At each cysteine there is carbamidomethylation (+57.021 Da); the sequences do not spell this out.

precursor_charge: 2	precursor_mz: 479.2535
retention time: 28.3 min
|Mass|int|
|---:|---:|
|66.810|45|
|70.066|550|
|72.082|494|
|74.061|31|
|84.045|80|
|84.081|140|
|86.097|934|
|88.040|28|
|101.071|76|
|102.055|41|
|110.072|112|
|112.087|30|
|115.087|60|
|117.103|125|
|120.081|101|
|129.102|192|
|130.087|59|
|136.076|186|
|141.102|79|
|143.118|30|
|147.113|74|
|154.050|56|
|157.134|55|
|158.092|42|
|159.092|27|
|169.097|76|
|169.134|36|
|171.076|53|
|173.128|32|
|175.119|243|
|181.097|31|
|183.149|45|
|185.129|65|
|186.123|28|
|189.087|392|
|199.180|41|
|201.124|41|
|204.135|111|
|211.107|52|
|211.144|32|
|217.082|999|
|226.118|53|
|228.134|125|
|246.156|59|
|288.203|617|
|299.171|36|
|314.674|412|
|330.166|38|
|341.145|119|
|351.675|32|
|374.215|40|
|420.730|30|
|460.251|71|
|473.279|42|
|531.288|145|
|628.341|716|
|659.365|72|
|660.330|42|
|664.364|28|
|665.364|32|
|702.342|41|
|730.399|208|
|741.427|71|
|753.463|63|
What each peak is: 70.066 (Imm-P), 84.045 (Imm-E-H2O), 86.097 (Imm-L/I), 88.040 (Imm-D), 102.055 (Imm-E), 112.087 (Imm-R-NH3), 141.102 (internal PA-CO), 158.092 (y1-NH3+), 169.097 (internal PA), 175.119 (y1+), 183.149 (internal LP-CO), 189.087 (a2+), 211.144 (internal LP), 217.082 (b2+), 226.118 (internal PAG), 288.203 (y2+), 314.674 (y6++), 330.166 (b3+), 341.145 (internal PAGD), 460.251 (y4+), 531.288 (y5+), 628.341 (y6+), 741.427 (y7+)
Interpretation: SELPAGDIR (0.99)
Mods: none
Chemical formula: C40H68N12O15
Organism: Myxococcus xanthus
Order not shown by the fragments: S1-E2, G6-D7

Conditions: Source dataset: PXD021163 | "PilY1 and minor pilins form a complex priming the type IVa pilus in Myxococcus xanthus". Sample from Myxococcus xanthus DK 1622. Protease for the digest: trypsin. Spectra from Q Exactive.